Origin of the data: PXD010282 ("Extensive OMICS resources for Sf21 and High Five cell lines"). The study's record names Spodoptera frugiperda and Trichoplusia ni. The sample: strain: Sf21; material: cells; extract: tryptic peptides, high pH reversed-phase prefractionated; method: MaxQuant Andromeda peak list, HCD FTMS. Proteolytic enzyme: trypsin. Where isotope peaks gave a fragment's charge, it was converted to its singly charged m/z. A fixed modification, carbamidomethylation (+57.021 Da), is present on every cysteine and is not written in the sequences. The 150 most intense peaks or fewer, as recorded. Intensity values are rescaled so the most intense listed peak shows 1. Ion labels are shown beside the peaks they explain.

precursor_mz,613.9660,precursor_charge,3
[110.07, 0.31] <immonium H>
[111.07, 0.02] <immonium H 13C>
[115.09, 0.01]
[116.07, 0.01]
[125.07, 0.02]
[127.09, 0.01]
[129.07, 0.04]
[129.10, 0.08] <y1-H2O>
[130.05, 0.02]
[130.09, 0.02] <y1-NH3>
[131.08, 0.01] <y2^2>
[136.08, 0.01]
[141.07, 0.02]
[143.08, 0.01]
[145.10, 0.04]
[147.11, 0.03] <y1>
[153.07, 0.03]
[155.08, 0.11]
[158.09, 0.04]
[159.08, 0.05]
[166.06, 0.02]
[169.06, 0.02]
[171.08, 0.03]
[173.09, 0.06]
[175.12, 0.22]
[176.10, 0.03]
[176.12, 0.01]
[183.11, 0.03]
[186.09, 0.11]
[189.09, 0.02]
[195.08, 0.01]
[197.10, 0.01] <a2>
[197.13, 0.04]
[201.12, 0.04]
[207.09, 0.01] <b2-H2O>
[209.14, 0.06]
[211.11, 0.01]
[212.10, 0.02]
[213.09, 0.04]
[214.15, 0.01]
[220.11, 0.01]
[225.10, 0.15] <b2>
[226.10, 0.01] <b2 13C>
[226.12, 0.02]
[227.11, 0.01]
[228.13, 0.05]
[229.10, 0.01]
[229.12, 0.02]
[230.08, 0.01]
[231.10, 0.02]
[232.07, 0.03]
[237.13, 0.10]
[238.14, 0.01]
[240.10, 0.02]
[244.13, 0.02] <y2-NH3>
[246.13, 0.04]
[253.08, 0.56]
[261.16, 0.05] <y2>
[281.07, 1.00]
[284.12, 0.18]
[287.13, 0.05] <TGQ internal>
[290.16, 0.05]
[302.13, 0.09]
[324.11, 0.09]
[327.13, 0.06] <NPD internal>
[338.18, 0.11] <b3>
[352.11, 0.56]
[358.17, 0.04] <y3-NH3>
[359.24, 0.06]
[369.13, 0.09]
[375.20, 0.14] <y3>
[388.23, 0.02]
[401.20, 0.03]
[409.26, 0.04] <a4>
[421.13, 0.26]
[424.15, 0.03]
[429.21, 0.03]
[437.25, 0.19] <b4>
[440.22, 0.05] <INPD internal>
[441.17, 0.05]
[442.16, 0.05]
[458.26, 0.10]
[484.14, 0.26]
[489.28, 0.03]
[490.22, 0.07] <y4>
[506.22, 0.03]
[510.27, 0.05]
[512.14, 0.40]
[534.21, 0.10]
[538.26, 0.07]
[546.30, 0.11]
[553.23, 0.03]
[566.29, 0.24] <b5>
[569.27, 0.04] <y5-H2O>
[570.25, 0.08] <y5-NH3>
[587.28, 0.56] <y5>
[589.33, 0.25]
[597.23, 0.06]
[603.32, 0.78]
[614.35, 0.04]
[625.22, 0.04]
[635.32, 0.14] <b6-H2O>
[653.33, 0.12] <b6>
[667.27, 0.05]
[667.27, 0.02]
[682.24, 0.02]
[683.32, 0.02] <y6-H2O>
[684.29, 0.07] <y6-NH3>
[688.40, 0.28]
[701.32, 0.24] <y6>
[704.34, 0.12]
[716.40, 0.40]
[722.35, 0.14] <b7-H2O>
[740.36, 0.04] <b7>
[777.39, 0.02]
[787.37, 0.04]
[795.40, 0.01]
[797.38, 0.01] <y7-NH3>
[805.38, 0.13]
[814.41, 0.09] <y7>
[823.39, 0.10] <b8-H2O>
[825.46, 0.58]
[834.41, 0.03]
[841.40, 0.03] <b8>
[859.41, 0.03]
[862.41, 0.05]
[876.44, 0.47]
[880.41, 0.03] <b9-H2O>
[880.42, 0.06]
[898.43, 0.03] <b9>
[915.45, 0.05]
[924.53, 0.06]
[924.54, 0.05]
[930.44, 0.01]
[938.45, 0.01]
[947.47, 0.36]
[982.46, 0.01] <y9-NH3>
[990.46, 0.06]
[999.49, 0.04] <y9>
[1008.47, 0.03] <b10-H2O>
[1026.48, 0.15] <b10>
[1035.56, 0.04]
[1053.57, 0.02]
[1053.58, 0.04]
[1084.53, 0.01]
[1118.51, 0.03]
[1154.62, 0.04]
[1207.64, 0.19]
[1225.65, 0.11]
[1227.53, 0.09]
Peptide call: HSLVESSTGQINPDNNK - 99%
PTMs: none; Formula: C75H122N24O30; Theoretical neutral mass: 1838.8759 Da; Explained intensity: 26%; Backbone bonds with an ion: 15 of 16; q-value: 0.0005